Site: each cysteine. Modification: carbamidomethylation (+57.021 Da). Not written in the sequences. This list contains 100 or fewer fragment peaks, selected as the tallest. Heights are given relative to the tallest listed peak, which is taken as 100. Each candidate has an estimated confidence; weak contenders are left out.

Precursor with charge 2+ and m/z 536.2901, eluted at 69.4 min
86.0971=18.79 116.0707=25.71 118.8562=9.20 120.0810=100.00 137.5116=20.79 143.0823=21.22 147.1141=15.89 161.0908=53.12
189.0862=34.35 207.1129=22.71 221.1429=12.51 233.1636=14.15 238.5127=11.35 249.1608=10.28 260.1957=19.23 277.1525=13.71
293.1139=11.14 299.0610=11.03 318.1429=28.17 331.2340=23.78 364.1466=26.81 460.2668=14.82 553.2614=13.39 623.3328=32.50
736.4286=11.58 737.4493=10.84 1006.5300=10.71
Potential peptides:
  TSFLYEALK	confident, 99%
Monoisotopic mass: 1070.5648 Da | Error: +0.8 ppm | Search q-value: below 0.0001 | From protein: Ergothioneine transporter EgtUBC (egtUBC, A0A0H2ZQB9) | Location: 275-283 | Organism: Streptococcus pneumoniae | Measured neutral mass: 1070.566 Da | Stretches of unproven order: T1-S2, Y5-E6
Assigned peaks: 86.0971 [immonium L/I] | 120.0810 [immonium F] | 147.1141 [y1] | 161.0908 [a2] | 189.0862 [b2] | 249.1608 [int. LY-CO] | 260.1957 [y2] | 277.1525 [int. LY] | 293.1139 [int. YE] | 318.1429 [b3-H2O] | 331.2340 [y3] | 364.1466 [int. YEA] | 553.2614 [int. FLYE] | 623.3328 [y5] | 736.4286 [y6]

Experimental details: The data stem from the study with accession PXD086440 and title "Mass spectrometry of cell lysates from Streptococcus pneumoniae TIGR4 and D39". Species in the dataset: Streptococcus pneumoniae TIGR4 and Streptococcus pneumoniae D39. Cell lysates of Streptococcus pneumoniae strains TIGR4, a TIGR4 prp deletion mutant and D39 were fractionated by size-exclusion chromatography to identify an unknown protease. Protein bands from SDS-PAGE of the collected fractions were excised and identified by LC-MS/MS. enzyme=trypsin. Mass spectrometer used: Q Exactive HF.